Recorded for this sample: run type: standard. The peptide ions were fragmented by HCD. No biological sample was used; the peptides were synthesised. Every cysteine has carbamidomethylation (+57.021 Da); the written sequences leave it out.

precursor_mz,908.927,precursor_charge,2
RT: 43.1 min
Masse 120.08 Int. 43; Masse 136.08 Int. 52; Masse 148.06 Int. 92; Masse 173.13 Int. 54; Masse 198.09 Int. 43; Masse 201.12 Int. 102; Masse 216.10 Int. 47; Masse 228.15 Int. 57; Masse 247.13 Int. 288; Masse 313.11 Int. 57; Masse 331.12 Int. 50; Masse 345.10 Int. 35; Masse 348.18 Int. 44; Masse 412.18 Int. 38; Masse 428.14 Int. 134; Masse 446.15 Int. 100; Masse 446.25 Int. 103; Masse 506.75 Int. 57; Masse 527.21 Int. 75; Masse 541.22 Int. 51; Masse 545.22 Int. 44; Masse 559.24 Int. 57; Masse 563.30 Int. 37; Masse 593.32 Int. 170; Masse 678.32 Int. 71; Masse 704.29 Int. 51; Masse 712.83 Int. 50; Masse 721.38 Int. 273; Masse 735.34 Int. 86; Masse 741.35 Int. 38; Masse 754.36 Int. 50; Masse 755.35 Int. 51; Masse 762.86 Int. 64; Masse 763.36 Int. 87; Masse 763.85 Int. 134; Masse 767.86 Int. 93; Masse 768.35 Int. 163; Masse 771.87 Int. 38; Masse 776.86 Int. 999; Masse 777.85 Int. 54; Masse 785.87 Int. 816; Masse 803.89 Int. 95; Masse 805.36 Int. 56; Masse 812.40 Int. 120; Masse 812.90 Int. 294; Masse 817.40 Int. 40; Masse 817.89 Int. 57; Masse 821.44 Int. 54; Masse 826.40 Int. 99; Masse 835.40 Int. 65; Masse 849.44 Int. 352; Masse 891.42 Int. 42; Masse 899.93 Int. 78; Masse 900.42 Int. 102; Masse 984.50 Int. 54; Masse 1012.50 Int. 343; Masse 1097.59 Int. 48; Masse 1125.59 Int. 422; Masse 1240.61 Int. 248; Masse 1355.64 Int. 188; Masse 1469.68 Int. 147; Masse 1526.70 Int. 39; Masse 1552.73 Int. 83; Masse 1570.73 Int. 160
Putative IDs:
  ARAFFQQYLDDNTVE, 0.99
Modifications: none; Elemental formula: C81H117N21O27; Share of listed intensity explained: 77%; Bonds covered: 12 of 14; Observed mass: 1815.839 Da; Order not shown by the fragments: A1-R2, A3-F4
Fragment ions:
120.08 immonium F
136.08 immonium Y
148.06 y1
173.13 int TV-CO
198.09 int NT-H2O
201.12 int TV
216.10 int NT
228.15 b2
247.13 y2
313.11 int DNT-H2O
331.12 int DNT
345.10 int DDN
348.18 y3
446.15 int DDNT
446.25 b4
506.75 b8^2
559.24 y5-H2O
563.30 b9^2
593.32 b5
678.32 b11^2
721.38 b6
735.34 b12^2
776.86 b13-H2O^2
785.87 b13^2
805.36 y7
821.44 a7
826.40 b14-H2O^2
835.40 b14^2
849.44 b7
899.93 parent-H2O^2
900.42 parent-NH3^2
984.50 a8
1012.50 b8
1097.59 a9
1125.59 b9
1240.61 b10
1355.64 b11
1469.68 b12
1552.73 b13-H2O
1570.73 b13